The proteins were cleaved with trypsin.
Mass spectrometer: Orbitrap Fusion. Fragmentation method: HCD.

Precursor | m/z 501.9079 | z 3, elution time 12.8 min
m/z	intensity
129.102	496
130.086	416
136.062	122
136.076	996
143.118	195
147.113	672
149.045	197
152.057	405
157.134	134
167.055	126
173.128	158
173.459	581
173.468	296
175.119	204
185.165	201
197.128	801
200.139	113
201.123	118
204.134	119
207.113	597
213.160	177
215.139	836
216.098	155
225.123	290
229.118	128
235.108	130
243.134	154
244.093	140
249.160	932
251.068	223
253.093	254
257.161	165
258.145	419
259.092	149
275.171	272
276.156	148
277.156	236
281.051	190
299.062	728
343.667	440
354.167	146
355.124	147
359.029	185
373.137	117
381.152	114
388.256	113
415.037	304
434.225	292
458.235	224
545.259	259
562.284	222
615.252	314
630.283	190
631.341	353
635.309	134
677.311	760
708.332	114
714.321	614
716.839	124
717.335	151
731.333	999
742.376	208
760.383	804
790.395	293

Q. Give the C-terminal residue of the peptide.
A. Lysine, symbol K.

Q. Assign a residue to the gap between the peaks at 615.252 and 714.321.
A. A gap of 99.069 fits valine (V), residue mass 99.068.

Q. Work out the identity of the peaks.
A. [(147.113, "y1 +K"), (276.156, "y2 +E"), (434.225, "y4 +SA"), (562.284, "y5 +Q"), (677.311, "y6 +D"), (790.395, "y7 +I"), (635.309, "y11²⁺"), (716.839, "y12²⁺ +Y"), (235.108, "b2 +AY"), (615.252, "b5 +DHQ"), (714.321, "b6 +V"), (129.102, "y1-H2O"), (130.086, "y1-NH3"), (258.145, "y2-H2O"), (545.259, "y5-NH3"), (708.332, "y12-NH3²⁺"), (207.113, "a2"), (381.152, "int DHQ"), (136.076, "imm Y"), (717.335, "y12²⁺+i")]

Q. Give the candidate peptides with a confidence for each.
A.
- AYDHQVIDQSAEK 99%

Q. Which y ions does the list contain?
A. y1, y2, y4, y5, y6, y7, y11 and y12.

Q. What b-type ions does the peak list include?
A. b2, b5 and b6.

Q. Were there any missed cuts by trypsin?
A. No missed cleavages.

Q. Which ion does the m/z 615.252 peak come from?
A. Ion: b5. m/z: 615.252. Corresponds to the first 5 residues (AYDHQ), charge 1+.